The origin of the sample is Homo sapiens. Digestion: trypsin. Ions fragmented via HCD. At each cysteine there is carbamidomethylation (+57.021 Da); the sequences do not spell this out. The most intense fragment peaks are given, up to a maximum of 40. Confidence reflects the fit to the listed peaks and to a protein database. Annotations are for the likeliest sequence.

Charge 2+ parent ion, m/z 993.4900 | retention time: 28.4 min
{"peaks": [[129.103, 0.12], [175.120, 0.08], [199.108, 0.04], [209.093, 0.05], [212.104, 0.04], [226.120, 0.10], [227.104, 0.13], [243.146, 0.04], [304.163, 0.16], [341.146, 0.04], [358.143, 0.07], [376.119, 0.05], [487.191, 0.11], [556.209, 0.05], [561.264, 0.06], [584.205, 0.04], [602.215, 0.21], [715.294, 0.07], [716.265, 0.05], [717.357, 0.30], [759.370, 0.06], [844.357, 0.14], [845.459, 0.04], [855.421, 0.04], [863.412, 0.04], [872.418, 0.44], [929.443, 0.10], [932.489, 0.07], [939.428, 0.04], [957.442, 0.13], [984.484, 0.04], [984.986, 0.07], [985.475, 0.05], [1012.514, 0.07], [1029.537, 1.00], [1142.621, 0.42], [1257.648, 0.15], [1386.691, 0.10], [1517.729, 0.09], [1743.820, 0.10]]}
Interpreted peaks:
ion	m/z
y1	175.120
y2	304.163
y4	561.264
y6	717.357
y7	845.459
y8	932.489
y9	1029.537
y10	1142.621
y11	1257.648
y12	1386.691
y13	1517.729
y13^2	759.370
y15	1743.820
y15^2	872.418
y16^2	929.443
b2	243.146
b7	844.357
b8	957.442
y9-NH3	1012.514
y15-H2O^2	863.412
b2-NH3	226.120
b8-H2O	939.428
prec-H2O^2	984.484
internal PE-CO	199.108
internal PE-H2O	209.093
internal NP	212.104
internal PE	227.104
internal NPE	341.146
internal PEM	358.143
internal MED	376.119
internal PEME	487.191
internal PEMED	602.215
prec-H2O^2+i	984.986
Proposed peptides:
1) KNPEMEDLPSKGVQEER, firm
Calculated mass: 1984.9524 Da | Error: +6.6 ppm | Backbone bonds with an ion: 13 of 16 | Organism: Homo sapiens | Order taken from the database: P3-E4, G12-V13, Q14-E15